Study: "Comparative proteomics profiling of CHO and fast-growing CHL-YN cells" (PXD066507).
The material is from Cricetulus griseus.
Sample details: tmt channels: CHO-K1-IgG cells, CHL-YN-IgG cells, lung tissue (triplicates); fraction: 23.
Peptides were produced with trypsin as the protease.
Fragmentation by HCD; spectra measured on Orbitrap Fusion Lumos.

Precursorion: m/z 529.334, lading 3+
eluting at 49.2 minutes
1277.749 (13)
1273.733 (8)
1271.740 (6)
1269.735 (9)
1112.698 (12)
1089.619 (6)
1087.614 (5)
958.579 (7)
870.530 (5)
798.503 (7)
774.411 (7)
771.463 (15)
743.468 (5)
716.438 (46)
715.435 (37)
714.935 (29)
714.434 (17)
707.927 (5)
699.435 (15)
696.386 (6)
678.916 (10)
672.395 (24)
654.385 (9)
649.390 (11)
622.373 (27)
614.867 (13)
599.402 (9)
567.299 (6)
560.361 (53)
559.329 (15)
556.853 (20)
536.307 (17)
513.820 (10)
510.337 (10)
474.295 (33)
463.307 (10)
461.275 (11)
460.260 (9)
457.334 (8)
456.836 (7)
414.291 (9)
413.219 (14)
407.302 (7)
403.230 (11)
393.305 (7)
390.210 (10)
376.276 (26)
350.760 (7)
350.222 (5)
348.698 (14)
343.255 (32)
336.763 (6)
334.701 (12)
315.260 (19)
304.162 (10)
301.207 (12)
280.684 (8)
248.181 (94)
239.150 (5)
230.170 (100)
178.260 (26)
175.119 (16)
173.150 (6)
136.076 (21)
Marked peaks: y1 at 376.276, y2 at 463.307, y3 at 560.361, y3^2 at 280.684, y8 at 1112.698, y8^2 at 556.853, y9^2 at 622.373, b1 at 343.255, b2 at 474.295, b4 at 672.395, b5 at 771.463, b6 at 870.530, b7^2 at 513.820, y4-NH3 at 699.435, y4-NH3^2 at 350.222, y5-NH3 at 798.503, b4-H2O at 654.385, a1 at 315.260, a5 at 743.468, intact tag at 230.170
Peptide call: (+229.16)-IMPTVVRPSK(+229.16) [99%]
Modified residues: a TMT 6/10/11-plex tag on the N-terminus and a TMT 6/10/11-plex tag on K10 | Calculated mass: 1584.9791 Da | Matched intensity: 42% | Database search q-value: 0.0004 | Measured neutral mass: 1584.980 Da